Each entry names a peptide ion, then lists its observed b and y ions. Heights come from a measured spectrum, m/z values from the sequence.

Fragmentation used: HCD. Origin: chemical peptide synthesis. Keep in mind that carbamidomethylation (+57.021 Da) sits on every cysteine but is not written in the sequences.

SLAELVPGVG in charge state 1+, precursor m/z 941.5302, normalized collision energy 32
175.11[70] <y2>;
201.12[130] <b2>;
232.13[40] <y3>;
272.16[200] <b3>;
329.18[1000] <y4>;
401.20[580] <b4>;
428.25[150] <y5>;
514.29[590] <b5>;
613.36[90] <b6>;
767.43[60] <b8>

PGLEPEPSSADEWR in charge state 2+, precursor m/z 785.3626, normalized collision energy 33
155.08[520] <b2>;
175.12[120] <y1>;
268.17[480] <b3>;
361.20[190] <y2>;
397.21[510] <b4>;
474.21[100] <y8++>;
490.24[150] <y3>;
494.26[70] <b5>;
587.26[30] <y10++>;
605.27[40] <y4>;
623.30[50] <b6>;
676.30[30] <y5>;
763.34[40] <y6>;
850.37[70] <y7>;
947.42[560] <y8>;
1076.46[60] <y9>;
1173.52[1000] <y10>;
1209.53[40] <b12>;
1302.56[90] <y11>;
1472.67[50] <y13>

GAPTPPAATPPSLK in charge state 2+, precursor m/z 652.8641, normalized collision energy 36
129.07[20] <b2>;
147.11[90] <y1>;
226.12[90] <b3>;
260.20[30] <y2>;
327.17[40] <b4>;
347.23[20] <y3>;
441.26[350] <y9++>;
444.28[60] <y4>;
489.78[1000] <y10++>;
541.33[690] <y5>;
642.38[120] <y6>;
713.42[110] <y7>;
784.46[140] <y8>;
881.51[390] <y9>;
978.56[350] <y10>;
1079.61[30] <y11>

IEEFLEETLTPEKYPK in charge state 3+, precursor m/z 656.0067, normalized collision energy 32
147.11[160] <y1>;
243.13[1000] <b2>;
244.17[590] <y2>;
268.17[60] <y4++>;
372.18[260] <b3>;
381.21[130] <y6++>;
407.23[210] <y3>;
431.74[70] <y7++>;
519.24[200] <b4>;
535.32[150] <y4>;
538.80[50] <y9++>;
632.33[50] <b5>;
664.37[40] <y5>;
667.85[170] <y11++>;
724.39[240] <y12++>;
761.42[740] <y6>;
797.92[240] <y13++>;
862.47[790] <y7>;
910.45[30] <b15++>;
926.96[280] <y15++>;
975.55[180] <y8>;
1076.60[190] <y9>;
1205.64[210] <y10>;
1334.68[150] <y11>;
1447.77[50] <y12>

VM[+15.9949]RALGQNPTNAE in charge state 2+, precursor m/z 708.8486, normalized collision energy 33
148.06[110] <y1>;
219.10[180] <y2>;
247.11[20] <b2>;
333.14[140] <y3>;
386.71[50] <b7++>;
403.21[100] <b3>;
434.19[40] <y4>;
443.73[290] <b8++>;
474.25[90] <b4>;
492.26[60] <b9++>;
531.24[480] <y5>;
542.78[100] <b10++>;
585.80[30] <y11++>;
587.33[300] <b5>;
599.80[70] <b11++>;
635.32[270] <b12++>;
644.35[90] <b6>;
645.28[50] <y6>;
772.41[350] <b7>;
886.46[1000] <b8>;
1084.56[120] <b10>;
1170.59[50] <y11>;
1198.60[50] <b11>

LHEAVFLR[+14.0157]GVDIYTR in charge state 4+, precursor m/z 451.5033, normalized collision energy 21
175.12[20] <y1>;
220.12[110] <y3++>;
251.15[70] <b2>;
276.17[260] <y2>;
276.66[30] <y4++>;
380.19[50] <b3>;
418.57[30] <y10+++>;
439.23[520] <y3>;
490.79[20] <b8++>;
497.28[30] <y8++>;
519.30[30] <b9++>;
550.30[110] <b5>;
552.31[50] <y4>;
553.82[100] <y9++>;
568.83[50] <b10++>;
626.35[1000] <b11++>;
627.35[360] <y10++>;
667.34[20] <y5>;
682.89[220] <b12++>;
697.37[20] <b6>